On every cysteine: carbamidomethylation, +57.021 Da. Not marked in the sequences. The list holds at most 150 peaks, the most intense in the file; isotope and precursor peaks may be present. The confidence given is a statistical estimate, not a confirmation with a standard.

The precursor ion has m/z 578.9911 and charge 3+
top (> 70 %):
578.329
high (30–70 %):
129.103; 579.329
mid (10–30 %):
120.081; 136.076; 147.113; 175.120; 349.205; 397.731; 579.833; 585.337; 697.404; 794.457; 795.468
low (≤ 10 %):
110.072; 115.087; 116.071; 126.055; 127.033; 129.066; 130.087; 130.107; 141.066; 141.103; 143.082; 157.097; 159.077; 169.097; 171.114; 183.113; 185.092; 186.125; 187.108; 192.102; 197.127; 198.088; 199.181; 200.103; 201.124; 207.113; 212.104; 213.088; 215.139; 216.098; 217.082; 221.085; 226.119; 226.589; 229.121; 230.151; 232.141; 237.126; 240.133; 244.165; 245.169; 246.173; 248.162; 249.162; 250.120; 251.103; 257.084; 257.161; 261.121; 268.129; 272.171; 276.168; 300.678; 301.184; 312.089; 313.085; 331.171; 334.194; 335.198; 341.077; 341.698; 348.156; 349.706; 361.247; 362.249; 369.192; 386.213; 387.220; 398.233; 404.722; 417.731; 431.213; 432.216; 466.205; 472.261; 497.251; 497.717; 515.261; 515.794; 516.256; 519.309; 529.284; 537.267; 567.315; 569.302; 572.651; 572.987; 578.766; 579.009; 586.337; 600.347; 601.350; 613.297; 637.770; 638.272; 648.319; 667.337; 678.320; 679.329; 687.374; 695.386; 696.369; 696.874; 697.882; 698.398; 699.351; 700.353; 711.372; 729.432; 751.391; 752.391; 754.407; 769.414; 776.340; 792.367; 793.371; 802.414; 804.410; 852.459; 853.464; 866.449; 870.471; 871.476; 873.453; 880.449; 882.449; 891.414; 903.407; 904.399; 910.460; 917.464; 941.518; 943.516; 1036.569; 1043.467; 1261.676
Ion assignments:
175.12 y1
600.35 y5
300.68 y5²⁺
697.40 y6
349.21 y6²⁺
794.46 y7
397.73 y7²⁺
257.16 b2
472.26 b4
585.34 b5
341.70 b6²⁺
769.41 b7
870.47 b8
941.52 b9
240.13 b2-NH3
120.08 b2-H2O²⁺
852.46 b8-H2O
349.71 y6²⁺ iso1
398.23 y7²⁺ iso1
586.34 b5 iso1
601.35 y5 iso1
853.46 b8-H2O iso1
871.48 b8 iso1
Likeliest peptide: KQQSLPSTAPPPQSLR
ID confidence: fairly high, 90%
Close rivals: none
Modifications: none; Formula: C75H127N23O24; Mass error: +5.2 ppm; Bonds covered: 10 of 15; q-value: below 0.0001; Observed mass: 1733.951 Da

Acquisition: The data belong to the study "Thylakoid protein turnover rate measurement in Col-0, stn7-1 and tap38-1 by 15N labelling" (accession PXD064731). The biological material was derived from Arabidopsis thaliana. Sample details: strain: Col-0; genotype: wild type; treatment: 15N metabolic labelling. The protease here was trypsin. Mass spectrometer: Orbitrap Exploris 240. Fragmentation method: HCD.